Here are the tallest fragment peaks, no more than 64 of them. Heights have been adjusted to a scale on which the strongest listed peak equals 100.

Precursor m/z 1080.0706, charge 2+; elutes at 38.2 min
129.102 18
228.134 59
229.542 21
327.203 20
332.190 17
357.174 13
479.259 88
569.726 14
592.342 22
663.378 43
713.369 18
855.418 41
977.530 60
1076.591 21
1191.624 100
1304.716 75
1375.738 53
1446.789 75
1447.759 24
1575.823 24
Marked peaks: 332.190 y_3 +NAK; 479.259 y_4 +F; 592.342 y_5 +I; 663.378 y_6 +A; 977.530 y_9 +SNI; 1076.591 y_10 +V; 1191.624 y_11 +D; 1304.716 y_12 +I; 1375.738 y_13 +A; 1446.789 y_14 +A; 1575.823 y_15 +E; 228.134 b_3 +GGI; 327.203 b_4 +V; 855.418 b_9; 129.102 y_1-18; 357.174 int. VEQ
Best hit: GGIVEQEAAIDVSNIAIFNAK (0.99)
Elemental formula: C95H155N25O32
Theoretical neutral mass: 2158.1270 Da
Share of listed intensity explained: 90%
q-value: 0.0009
Source protein: Large ribosomal subunit protein uL24 (rplX, Q9KNZ5)
Protein positions: 56-76
Species: Vibrio cholerae
Observed mass: 2158.127 Da
Cleavage: one end was not made by the enzyme

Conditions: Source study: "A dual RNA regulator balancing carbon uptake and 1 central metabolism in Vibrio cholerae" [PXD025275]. Organism of origin: Vibrio cholerae O1 biovar El Tor str. N16961. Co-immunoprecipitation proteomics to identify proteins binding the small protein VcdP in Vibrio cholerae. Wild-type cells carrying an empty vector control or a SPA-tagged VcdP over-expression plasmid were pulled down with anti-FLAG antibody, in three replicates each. Conditions of this sample: material: cell lysate immunoprecipitate; genotype: wild type with SPA-tagged vcdP over-expression plasmid; treatment: anti-FLAG pull-down; medium: LB; time: mid-log phase. For digestion, trypsin was used. Instrument: Q Exactive Plus, HCD.